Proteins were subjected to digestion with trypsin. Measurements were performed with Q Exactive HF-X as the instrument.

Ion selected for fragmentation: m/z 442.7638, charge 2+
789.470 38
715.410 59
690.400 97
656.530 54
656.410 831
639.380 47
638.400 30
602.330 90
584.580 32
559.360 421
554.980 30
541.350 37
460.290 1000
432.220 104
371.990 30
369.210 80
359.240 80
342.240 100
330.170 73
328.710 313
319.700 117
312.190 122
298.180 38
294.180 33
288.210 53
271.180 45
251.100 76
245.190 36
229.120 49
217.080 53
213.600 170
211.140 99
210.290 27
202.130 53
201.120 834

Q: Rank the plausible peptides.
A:
  DIPVTAIR, probability 99%

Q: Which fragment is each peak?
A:
229.120  b2
271.180  y2-NH3
298.180  a3
319.700  y6-H2O(2+)
328.710  y6(2+)
359.240  y3
460.290  y4
541.350  y5-H2O
559.360  y5
638.400  y6-H2O
639.380  y6-NH3
656.410  y6

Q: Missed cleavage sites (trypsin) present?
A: There are none.